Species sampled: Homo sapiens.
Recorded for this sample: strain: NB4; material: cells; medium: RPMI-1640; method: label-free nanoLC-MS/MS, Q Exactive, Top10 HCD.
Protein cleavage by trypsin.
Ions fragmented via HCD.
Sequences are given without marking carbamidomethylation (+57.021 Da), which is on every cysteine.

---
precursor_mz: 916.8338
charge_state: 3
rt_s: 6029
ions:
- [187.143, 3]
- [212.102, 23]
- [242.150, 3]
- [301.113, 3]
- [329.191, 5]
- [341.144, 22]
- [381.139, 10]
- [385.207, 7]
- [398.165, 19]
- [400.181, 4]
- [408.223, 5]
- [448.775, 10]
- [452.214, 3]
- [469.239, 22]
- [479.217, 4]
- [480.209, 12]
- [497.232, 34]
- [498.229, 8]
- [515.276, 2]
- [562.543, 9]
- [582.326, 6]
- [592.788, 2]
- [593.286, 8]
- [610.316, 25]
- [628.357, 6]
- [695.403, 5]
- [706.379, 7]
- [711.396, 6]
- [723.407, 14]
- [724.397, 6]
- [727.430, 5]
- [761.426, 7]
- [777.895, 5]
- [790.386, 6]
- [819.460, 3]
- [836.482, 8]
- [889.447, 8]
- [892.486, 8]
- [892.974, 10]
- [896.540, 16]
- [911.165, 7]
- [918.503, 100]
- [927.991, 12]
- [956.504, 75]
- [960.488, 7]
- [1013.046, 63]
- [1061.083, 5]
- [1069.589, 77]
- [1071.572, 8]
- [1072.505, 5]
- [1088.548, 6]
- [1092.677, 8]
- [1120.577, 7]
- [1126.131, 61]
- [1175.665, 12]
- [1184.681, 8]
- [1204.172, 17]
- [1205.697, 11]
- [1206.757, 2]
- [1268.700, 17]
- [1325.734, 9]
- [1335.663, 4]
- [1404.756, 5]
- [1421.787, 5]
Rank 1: PNEGVIIIGATNFPEALDNALIRPGR selected as M+1
Assignment confidence: 90%
Modifications: none
Elemental formula: C122H199N35O37
Theoretical neutral mass: 2746.4766 Da
Share of listed intensity explained: 70%
Bond coverage: 13 of 25
Source protein: ATP-dependent zinc metalloprotease YME1L1 (YME1L1, Q96TA2)
Protein positions: 472-497
Observed mass: 2747.480 Da (M+1 peak)
Order not shown by the fragments: T11-F13, P14-D18, N19-R23, P24-R26
Ion assignments: 212.102 b2, 242.150 int. IGA, 301.113 int. NEG, 329.191 y3, 341.144 b3, 381.139 b4-NH3, 398.165 b4, 400.181 int. NEGV, 448.775 y8^2, 469.239 a5, 480.209 b5-NH3, 497.232 b5, 582.326 a6, 593.286 b6-NH3, 610.316 b6, 695.403 a7, 706.379 b7-NH3, 711.396 y13^2, 723.407 b7, 819.460 b8-NH3, 836.482 b8, 892.486 y16^2, 896.540 y8, 927.991 y17^2, 956.504 y18^2, 1013.046 y19^2, 1061.083 y20-NH3^2, 1069.589 y20^2, 1126.131 y21^2, 1175.665 y22^2, 1204.172 y23^2, 1268.700 y24^2, 1325.734 y25^2, 1404.756 y13-NH3, 1421.787 y13